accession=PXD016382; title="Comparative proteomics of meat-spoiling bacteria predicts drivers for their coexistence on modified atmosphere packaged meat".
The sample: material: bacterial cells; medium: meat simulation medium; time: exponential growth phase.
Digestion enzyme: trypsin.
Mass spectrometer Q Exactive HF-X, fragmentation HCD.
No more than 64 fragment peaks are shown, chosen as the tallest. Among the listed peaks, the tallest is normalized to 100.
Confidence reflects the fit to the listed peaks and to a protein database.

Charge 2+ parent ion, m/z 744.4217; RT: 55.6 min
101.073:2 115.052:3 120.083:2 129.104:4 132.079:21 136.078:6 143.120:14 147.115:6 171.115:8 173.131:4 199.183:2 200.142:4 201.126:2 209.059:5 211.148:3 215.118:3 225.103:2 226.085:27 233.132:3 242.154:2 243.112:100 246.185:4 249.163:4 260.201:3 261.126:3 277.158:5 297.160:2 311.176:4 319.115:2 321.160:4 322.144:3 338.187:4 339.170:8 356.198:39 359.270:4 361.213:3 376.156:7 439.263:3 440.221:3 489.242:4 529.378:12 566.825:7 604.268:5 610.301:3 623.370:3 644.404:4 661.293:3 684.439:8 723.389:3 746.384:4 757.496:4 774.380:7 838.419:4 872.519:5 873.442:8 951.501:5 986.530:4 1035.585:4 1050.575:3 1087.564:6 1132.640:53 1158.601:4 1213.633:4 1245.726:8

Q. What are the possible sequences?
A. NQLPYDIDGIVIK
Match confidence: 99%

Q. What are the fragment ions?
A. immonium Q 101.07, y1-H2O 129.10, immonium Y 136.08, int. GI-CO 143.12, y1 147.12, int. GI 171.12, int. LP 211.15, a2 215.12, b2-H2O 225.10, b2-NH3 226.09, int. PY-CO 233.13, int. QL 242.15, b2 243.11, y2 260.20, int. PY 261.13, b3-H2O 338.19, b3-NH3 339.17, b3 356.20, y3 359.27, int. PYD 376.16, int. LPYD 489.24, y5 529.38, y10^2 566.83, int. PYDID 604.27, y11^2 623.37, y6 644.40, int. PYDIDG 661.29, y7 757.50, y8 872.52, y9 1035.59, y10 1132.64, y11 1245.73